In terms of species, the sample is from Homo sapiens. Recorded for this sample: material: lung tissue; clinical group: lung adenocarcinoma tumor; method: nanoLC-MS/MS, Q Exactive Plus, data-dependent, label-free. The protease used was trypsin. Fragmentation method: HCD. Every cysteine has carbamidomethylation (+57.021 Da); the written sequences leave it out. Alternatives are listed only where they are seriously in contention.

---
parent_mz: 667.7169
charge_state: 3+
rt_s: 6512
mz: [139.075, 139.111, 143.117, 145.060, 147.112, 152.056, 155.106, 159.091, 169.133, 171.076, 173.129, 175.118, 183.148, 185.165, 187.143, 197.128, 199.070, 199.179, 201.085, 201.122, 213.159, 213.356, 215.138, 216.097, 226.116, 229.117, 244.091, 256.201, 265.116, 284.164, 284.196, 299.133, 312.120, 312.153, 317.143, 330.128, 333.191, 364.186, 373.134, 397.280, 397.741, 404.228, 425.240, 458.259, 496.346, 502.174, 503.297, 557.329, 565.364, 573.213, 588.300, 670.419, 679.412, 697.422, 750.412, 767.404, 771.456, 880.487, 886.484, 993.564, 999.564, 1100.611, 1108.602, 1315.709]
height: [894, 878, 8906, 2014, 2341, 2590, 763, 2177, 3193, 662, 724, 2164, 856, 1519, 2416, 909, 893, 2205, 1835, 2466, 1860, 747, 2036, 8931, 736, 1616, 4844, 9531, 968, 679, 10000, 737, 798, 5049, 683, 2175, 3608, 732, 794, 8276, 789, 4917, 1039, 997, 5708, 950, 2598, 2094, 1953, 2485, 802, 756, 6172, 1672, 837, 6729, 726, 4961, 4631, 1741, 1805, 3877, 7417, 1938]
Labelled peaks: 147.11: y1 +K; 333.19: y2 +W; 404.23: y3 +A; 503.30: y4 +V; 767.40: y6 +TY; 880.49: y7 +L; 993.56: y8 +I; 1108.60: y9 +D; 697.42: b6; 565.36: b5-H2O; 679.41: b6-H2O; 312.15: int. PVD; 364.19: int. TYV; 425.24: int. PVDI; 159.09: Imm-W
Best hit: (carb)-LLIVTNPVDILTYVAWK, probability 0.99
Modified residues: carbamylation on the N-terminus
Error: -2.9 ppm
Matched intensity: 31%
Bonds covered: 9 of 16
From protein: L-lactate dehydrogenase A-like 6A (LDHAL6A, Q6ZMR3)
Neutral mass: 2000.129 Da
Order taken from the database: L1-N6, P7-V8, T12-Y13